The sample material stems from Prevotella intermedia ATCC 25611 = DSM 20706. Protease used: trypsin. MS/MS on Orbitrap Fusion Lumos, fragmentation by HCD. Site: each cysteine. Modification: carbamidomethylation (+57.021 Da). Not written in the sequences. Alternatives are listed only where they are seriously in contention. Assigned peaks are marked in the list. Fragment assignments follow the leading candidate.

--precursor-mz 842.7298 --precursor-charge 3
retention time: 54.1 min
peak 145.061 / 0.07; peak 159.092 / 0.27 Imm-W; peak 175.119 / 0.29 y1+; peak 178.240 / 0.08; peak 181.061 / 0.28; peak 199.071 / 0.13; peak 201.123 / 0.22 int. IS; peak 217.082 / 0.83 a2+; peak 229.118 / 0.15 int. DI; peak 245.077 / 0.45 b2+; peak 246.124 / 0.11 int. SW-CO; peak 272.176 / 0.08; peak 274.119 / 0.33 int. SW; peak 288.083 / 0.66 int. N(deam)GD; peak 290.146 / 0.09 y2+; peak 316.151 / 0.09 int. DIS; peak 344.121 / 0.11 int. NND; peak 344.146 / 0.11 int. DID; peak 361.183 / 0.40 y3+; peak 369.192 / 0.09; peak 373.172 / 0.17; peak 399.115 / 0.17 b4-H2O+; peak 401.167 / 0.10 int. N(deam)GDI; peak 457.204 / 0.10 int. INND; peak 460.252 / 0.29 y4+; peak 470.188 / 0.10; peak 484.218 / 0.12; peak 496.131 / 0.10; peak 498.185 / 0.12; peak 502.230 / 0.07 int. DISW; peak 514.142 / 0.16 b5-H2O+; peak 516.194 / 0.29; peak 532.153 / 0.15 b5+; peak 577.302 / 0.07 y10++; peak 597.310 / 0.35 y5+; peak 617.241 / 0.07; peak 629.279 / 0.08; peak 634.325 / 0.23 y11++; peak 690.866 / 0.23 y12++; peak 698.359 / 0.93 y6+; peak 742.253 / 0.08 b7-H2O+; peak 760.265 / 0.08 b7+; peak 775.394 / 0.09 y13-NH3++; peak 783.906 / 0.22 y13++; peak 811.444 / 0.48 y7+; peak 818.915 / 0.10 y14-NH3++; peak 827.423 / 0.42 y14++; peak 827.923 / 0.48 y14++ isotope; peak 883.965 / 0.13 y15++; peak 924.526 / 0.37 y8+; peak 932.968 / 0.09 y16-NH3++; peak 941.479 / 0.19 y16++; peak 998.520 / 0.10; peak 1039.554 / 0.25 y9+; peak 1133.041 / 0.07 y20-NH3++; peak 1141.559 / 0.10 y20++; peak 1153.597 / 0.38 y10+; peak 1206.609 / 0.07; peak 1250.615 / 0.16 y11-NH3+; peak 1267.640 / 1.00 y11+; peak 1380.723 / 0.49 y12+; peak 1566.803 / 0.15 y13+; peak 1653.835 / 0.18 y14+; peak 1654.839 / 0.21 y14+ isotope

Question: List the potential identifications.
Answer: DEN(deam)GDIDISWINNDLITHVADR (high, 95%)

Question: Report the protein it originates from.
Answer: dTDP-glucose 4,6-dehydratase (rfbB, A0A2D3LK01), residues 298 to 319 (not unique: other genes encoding it, 1).

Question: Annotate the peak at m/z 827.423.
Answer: m/z 827.423 represents y14++, namely the last 14 residues (SWINNDLITHVADR), charge 2+.

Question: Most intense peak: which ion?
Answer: At m/z 1267.640: y11+, corresponding to the last 11 residues (NNDLITHVADR), charge 1+.

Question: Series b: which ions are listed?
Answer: b2, b5 and b7.